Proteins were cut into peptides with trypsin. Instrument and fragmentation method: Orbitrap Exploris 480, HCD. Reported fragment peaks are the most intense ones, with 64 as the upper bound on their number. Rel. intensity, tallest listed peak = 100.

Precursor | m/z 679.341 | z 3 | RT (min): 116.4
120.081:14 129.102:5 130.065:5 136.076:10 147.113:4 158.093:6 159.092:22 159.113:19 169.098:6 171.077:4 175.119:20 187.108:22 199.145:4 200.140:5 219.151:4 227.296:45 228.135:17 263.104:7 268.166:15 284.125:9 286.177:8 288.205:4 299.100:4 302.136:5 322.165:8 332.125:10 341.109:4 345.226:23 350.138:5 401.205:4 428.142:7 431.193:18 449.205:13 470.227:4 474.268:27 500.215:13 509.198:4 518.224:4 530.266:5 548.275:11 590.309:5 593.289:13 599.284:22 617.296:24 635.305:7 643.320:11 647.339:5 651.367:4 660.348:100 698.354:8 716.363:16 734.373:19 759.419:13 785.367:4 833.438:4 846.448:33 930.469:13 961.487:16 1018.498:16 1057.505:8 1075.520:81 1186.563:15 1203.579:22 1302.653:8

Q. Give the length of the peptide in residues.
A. It contains 19 residues.

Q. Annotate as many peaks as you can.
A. 175.119 -> y1, 288.205 -> y2, 345.226 -> y3, 474.268 -> y4, 660.348 -> y5, 759.419 -> y6, 846.448 -> y7, 1018.498 -> y9, 1075.520 -> y10, 1203.579 -> y11, 1302.653 -> y12, 187.108 -> b2, 286.177 -> b3, 548.275 -> b5, 635.305 -> b6, 734.373 -> b7, 833.438 -> b8, 158.093 -> y1-NH3, 643.320 -> y5-NH3, 322.165 -> y5-NH3++, 1057.505 -> y10-H2O, 593.289 -> y11-H2O++, 169.098 -> b2-H2O, 268.166 -> b3-H2O, 530.266 -> b5-H2O, 617.296 -> b6-H2O, 716.363 -> b7-H2O, 159.113 -> a2, 199.145 -> internal VV, 200.140 -> internal VQ-CO, 228.135 -> internal VQ, 263.104 -> internal FD, 284.125 -> internal DSV-H2O, 302.136 -> internal DSV, 332.125 -> internal FDS-H2O, 350.138 -> internal FDS, 401.205 -> internal DSVV, 449.205 -> internal SVFD, 120.081 -> imm F, 159.092 -> imm W

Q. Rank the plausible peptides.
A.
1) VSVFDSVVQGGDSVWEGLR	99%